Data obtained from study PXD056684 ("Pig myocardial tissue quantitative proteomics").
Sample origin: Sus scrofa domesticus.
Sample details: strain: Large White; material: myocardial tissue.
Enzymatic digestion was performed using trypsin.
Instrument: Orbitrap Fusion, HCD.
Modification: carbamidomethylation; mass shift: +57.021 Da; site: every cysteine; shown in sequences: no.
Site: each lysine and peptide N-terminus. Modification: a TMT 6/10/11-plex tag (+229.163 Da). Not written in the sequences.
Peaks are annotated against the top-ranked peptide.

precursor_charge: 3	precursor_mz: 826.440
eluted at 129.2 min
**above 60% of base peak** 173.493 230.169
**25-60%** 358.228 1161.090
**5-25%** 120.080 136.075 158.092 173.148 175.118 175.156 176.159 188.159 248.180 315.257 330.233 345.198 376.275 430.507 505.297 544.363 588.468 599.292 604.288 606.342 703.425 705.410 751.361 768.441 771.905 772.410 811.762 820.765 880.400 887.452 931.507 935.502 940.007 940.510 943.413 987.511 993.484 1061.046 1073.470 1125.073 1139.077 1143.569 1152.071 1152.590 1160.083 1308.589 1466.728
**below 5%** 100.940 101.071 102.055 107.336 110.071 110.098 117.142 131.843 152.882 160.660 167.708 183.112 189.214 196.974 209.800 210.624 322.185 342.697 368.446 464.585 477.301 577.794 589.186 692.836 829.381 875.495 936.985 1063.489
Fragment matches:
101.071  imm. Q
102.055  imm. E
120.080  imm. F
136.075  imm. Y
158.092  y1-NH3
175.118  y1
230.169  whole tag
322.185  y2
330.233  a1
358.228  b1
477.301  a2
505.297  b2
599.292  y4
606.342  b3
703.425  b8++
705.410  b4
771.905  y10++
772.410  y10++ isotope
820.765  precursor-NH3+++
829.381  y6
875.495  b11++
931.507  b12-NH3++
935.502  b6
940.007  b12++
943.413  y7
1143.569  b15-NH3++
Likeliest peptide: QFTVTELKENTEYNFR [0.99]
Elemental formula: C106[13C]8H175N25[15N]2O34; Calculated mass: 2476.3004 Da; Explained intensity: 42%; Order taken from the database: T5-E6, L7-K8, Y13-N14